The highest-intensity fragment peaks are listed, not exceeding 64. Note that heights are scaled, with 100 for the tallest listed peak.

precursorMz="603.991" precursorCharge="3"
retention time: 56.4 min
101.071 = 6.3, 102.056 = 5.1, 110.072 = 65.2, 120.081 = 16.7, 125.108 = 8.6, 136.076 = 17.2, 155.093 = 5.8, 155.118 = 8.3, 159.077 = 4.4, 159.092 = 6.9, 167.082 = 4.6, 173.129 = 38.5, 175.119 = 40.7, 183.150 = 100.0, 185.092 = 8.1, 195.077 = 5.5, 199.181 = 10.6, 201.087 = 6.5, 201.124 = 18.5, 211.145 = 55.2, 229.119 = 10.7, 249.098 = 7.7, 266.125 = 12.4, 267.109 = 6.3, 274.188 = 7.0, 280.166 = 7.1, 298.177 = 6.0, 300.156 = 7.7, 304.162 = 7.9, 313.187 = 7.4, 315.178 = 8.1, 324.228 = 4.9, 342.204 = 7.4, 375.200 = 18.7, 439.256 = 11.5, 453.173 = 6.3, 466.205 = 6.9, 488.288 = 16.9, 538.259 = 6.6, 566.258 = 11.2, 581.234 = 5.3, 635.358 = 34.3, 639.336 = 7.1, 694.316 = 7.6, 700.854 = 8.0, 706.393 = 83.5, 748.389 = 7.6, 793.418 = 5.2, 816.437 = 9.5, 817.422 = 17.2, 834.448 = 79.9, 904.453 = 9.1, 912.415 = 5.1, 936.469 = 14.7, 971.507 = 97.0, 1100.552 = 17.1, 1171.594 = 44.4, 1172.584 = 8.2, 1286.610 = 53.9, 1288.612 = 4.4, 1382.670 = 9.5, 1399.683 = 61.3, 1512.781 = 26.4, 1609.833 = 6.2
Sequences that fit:
1. LSPLLDAEHQAFLAER [99%]
Modified residues: none
Cleavages seen: 13 of 15
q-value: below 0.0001
Explained peaks: immonium Q 101.071, immonium E 102.056, immonium H 110.072, immonium F 120.081, SP-H2O internal 167.082, a2 173.129, y1 175.119, PL-CO internal 183.150, SP internal 185.092, AE internal 201.087, b2 201.124, PL internal 211.145, LD internal 229.119, EH-H2O internal 249.098, HQ internal 266.125, EH internal 267.109, b3-H2O 280.166, b3 298.177, LDA internal 300.156, y2 304.162, PLL internal 324.228, LLD internal 342.204, y3 375.200, PLLD internal 439.256, DAEH internal 453.173, AEHQ internal 466.205, y4 488.288, y5 635.358, PLLDAE internal 639.336, y6 706.393, y13-NH3^2 748.389, y7-H2O 816.437, y7-NH3 817.422, y7 834.448, y8 971.507, y9 1100.552, y10 1171.594, y11 1286.610, y12-NH3 1382.670, y13 1512.781, y14 1609.833

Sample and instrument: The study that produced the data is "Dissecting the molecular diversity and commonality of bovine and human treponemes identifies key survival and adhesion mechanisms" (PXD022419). Sample details: material: cell pellet. Peptides were generated by digestion with trypsin. Recorded on Q Exactive.